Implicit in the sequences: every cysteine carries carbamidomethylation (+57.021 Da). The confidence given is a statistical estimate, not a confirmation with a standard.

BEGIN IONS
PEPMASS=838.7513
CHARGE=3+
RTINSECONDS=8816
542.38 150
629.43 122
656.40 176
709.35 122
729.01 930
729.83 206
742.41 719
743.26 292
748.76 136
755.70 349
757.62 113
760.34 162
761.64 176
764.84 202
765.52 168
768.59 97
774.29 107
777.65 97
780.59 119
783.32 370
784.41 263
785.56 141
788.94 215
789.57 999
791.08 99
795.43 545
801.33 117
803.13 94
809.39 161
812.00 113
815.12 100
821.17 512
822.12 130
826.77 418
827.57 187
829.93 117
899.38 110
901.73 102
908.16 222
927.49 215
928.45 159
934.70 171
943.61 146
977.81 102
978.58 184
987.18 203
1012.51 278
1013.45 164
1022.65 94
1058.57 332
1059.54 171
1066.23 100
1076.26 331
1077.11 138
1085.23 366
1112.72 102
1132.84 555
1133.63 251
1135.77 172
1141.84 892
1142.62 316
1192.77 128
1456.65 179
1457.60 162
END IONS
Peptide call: EGQIEVQDINDNTPNFASPVITL - strong, 90%
Elemental formula: C109H172N28O40 | Calculated mass: 2513.2286 Da | Precursor mass error: +1.4 ppm | Share of listed intensity explained: 37% | Cleavages seen: 10 of 22 | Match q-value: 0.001
Explained peaks:
- 729.01: b13++
- 1141.84: b21++
- 1132.84: b21-H2O++
- 1085.23: b20++
- 1058.57: y10
- 1076.26: b20-H2O++
- 1012.51: b9
- 908.16: b16++
- 987.18: b18++
- 1456.65: b13
- 656.40: b6
- 1059.54: y10 M+1
- 1013.45: b9 M+1
- 1457.60: b13 M+1
- 542.38: y5
- 943.61: b17++ or y9-H2O
- 629.43: y6
- 899.38: b8
- 777.65: b14++
- 768.59: b14-H2O++

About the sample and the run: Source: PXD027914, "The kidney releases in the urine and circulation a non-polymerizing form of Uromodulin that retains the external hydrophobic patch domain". The sample is from Homo sapiens. Sample details: method: Orbitrap Fusion Lumos, chymotrypsin digest, CID. Protein cleavage by chymotrypsin. The spectra were recorded with CID fragmentation. Fragments were measured at unit resolution, so match them within 0.5 m/z.